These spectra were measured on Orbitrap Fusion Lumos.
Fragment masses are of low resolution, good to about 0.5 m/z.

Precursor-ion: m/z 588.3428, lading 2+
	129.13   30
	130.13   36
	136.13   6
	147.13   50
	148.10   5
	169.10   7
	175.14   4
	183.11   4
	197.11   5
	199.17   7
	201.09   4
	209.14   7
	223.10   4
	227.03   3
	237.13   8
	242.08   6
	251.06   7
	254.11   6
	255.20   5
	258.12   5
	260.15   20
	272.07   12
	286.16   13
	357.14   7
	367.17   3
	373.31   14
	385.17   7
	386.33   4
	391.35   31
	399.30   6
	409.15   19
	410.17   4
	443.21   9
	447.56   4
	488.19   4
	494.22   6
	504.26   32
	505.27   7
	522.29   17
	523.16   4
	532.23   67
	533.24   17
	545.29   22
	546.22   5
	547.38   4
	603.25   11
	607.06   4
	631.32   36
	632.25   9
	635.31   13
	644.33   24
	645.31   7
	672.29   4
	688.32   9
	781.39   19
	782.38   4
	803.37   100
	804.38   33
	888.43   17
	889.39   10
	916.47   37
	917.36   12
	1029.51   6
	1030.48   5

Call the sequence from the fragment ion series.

Precursor m/z 588.3428 at 2+ works out to 1174.671 Da neutral mass.

Starting from water plus a proton (19.018), the y series reads from the C-terminus:
y1 147.13: +128.11 = K/Q
y2 260.15: +113.02 = L/I
y3 373.31: +113.16 = L/I
y4 488.19: +114.88 = D
y5 545.29: +57.10 = G
y6 644.33: +99.04 = V
y7 781.39: +137.06 = H
Interval from the last y ion to the full peptide (MH+): 394.29 = an open gap

b series, N-terminal residue first, counted from a proton (1.007):
b2 169.10: +168.09 = a gap consistent with A + P
b(n) 532.23: +363.13 = an open gap
b(n) 631.32: +99.09 = V
b(n) 688.32: +57.00 = G
b(n) 803.37: +115.05 = D
b(n) 916.47: +113.10 = L/I
b(n) 1029.51: +113.04 = L/I
What is left from the last b ion to MH+ less water: 128.16 = K/Q

From b 169.10, y 781.39 and the neutral mass: 226.20 = a gap consistent with E + P, or L/I + L/I

These steps get as far as <168.09><226.20>HVGDLL(K/Q), leaving the gaps open. Any L could be I.

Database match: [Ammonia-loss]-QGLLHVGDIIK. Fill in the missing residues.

168.09: [Ammonia-loss]-QG, 168.053 by calculation
226.20: LL, 226.168 by calculation
Calculated mass 1174.671 Da; observed 1174.671 Da.

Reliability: 0.99
Fragment matches: y1-H2O (129.13); y1 (147.13); b2 (169.10); y2-H2O (242.08); a3 (254.11); y2 (260.15); a4 (367.17); y3 (373.31); y7^2 (391.35); y4 (488.19); y9^2 (504.26); b5 (532.23); b5 13C (533.24); y5 (545.29); y5 13C (546.22); b6 (631.32); b6 13C (632.25); y6 (644.33); y6 13C (645.31); b7 (688.32); y7 (781.39); y7 13C (782.38); b8 (803.37); b8 13C (804.38); a9 (888.43); b9 (916.47); b9 13C (917.36); b10 (1029.51); b10 13C (1030.48)